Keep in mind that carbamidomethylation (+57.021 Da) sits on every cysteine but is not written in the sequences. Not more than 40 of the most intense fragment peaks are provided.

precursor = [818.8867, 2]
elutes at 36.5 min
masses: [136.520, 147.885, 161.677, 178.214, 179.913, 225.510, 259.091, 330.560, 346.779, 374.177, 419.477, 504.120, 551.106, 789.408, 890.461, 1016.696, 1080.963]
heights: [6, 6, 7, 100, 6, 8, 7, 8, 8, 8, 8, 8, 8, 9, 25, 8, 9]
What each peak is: 789.41: y6+, 890.46: y7+, 259.09: b2+
Match: EEASGSSVTAEEAK(+114.04)K
Estimated confidence: uncertain, 55%
Other contenders: EEASGSSVTAEEAKK(+114.04) [outside chance, 5%]
Neutral mass: 1635.759 Da

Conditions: The biological source of the sample is Homo sapiens. HEK293T lysates trypsin-digested; K-ε-GG ubiquitin remnant peptides enriched (PTMScan kit); EASY-nLC 1200 C18 120-min gradient; Orbitrap Fusion Lumos DDA, HCD 30%. Recorded for this sample: strain: HEK293T; material: cells; genotype: mysterin RING finger mutant (H4014N) overexpression; extract: K-ε-GG ubiquitin remnant peptide enrichment. Protease: trypsin. MS instrument: Orbitrap Fusion Lumos | fragmentation: HCD.